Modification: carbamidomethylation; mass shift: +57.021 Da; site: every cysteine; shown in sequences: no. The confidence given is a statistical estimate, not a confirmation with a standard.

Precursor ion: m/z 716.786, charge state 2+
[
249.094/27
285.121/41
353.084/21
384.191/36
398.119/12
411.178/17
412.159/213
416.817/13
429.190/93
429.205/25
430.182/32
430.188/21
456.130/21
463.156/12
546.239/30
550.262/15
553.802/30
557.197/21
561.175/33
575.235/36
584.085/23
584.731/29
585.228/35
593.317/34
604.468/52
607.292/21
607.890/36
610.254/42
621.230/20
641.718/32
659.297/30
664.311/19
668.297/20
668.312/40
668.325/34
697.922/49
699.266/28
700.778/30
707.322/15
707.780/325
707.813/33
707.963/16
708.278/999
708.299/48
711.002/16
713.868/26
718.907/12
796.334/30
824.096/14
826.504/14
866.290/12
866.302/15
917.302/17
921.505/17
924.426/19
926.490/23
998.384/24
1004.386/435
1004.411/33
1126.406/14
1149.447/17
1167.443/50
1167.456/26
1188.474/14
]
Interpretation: QHYPY[Phospho]GGPYDR
Certainty: firm, 99%
Share of listed intensity explained: 65%
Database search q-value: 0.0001
Protein: AT-rich interactive domain-containing protein 1A (ARID1A, O14497)
Location: 1277-1287
Observed mass: 1431.557 Da
Marked peaks:
b2-NH3 249.09
b3-H2O 411.18
b3-NH3 412.16
b3 429.19
y4 550.26
internal YPY[Phospho]G 561.18
y9-H2O²⁺ 575.24
y5 607.29
b10-NH3²⁺ 621.23
y6 664.31
prec-H2O²⁺ 707.78
prec-NH3²⁺ 708.28
b7-NH3 866.29
y8 1004.39
b9-NH3 1126.41
y9-H2O 1149.45
y9 1167.46

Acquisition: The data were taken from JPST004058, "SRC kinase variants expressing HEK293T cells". Species sampled: Homo sapiens. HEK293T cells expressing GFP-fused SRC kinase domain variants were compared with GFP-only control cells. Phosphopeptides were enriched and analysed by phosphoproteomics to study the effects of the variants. The peptides come from proteins digested with trypsin.